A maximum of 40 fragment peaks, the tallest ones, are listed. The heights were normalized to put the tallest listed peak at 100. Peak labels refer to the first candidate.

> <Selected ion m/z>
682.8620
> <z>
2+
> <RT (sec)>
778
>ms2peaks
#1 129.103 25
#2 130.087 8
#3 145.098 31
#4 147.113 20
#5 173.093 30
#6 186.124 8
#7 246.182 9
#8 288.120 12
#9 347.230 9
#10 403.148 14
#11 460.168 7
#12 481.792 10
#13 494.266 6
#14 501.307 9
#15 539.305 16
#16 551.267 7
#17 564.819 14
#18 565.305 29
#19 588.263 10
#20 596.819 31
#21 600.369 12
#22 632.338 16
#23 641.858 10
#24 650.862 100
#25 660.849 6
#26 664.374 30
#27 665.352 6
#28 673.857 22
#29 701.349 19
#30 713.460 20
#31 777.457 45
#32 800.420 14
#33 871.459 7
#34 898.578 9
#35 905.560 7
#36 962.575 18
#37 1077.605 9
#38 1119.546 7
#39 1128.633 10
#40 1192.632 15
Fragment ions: 129.103 y1-H2O; 130.087 y1-NH3; 145.098 a2; 147.113 y1; 173.093 b2; 186.124 internal GK; 246.182 y2; 288.120 b3; 347.230 y3; 403.148 b4; 460.168 b5; 481.792 y9++; 494.266 y4; 501.307 y5-CH4SO; 539.305 y10++; 551.267 b11-H2O++; 564.819 y11-CH4SO++; 565.305 y5; 588.263 b6; 596.819 y11++; 632.338 y12++; 650.862 precursor-CH4SO++; 664.374 y6; 673.857 precursor-H2O++; 701.349 b7; 713.460 y7-CH4SO; 777.457 y7; 800.420 b8; 871.459 b9; 898.578 y9-CH4SO; 905.560 y8; 962.575 y9; 1077.605 y10; 1119.546 b11; 1128.633 y11-CH4SO; 1192.632 y11
Candidate peptides:
- TADDGKLVAM(ox)TVK: confident
Modifications: oxidation on M10 | Elemental formula: C57H101N15O21S | Matched intensity: 95% | Protein's organism: Nitratidesulfovibrio vulgaris | Neutral mass: 1363.709 Da

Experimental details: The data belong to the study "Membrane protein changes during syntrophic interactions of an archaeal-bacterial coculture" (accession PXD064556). Organisms in this study: Nitratidesulfovibrio vulgaris str. Hildenborough and Methanococcus maripaludis S2. Conditions of this sample: material: whole cells; medium: CCMA medium, anaerobic, 37 °C; time: stationary phase. Proteins were subjected to digestion with trypsin. Which instrument and fragmentation? Orbitrap Exploris 480 and HCD.